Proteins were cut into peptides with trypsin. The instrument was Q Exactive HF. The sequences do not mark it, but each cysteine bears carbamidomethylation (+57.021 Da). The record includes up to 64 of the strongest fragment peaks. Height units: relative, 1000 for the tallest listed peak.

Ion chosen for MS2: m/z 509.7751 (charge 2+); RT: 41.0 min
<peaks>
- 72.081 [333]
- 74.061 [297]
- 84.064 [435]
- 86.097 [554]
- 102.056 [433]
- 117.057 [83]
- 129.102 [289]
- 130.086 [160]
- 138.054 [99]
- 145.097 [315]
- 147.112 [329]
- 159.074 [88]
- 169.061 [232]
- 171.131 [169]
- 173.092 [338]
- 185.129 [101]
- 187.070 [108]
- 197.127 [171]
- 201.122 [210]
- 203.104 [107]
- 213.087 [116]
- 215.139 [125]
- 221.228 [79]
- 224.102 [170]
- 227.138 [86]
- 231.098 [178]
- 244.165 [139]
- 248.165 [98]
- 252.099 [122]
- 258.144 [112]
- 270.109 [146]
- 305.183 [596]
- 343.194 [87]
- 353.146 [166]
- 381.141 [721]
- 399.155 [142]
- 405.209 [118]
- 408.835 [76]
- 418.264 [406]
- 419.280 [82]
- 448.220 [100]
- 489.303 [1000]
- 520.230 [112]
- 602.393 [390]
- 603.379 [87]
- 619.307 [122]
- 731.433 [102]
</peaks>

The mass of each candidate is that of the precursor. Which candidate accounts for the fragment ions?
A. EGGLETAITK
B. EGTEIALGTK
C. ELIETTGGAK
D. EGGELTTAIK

Answer: B, EGTEIALGTK.

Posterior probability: 99%
Identified fragments: 147.112 [y1]; 248.165 [y2]; 305.183 [y3]; 418.264 [y4]; 489.303 [y5]; 602.393 [y6]; 731.433 [y7]; 187.070 [b2]; 129.102 [y1-18]; 130.086 [y1-17]; 169.061 [b2-18]; 270.109 [b3-18]; 399.155 [b4-18]; 102.056 [a1]; 159.074 [a2]; 185.129 [int. IA]; 203.104 [int. TE-28]; 213.087 [int. TE-18]; 231.098 [int. TE]; 74.061 [T immonium]; 86.097 [L/I immonium]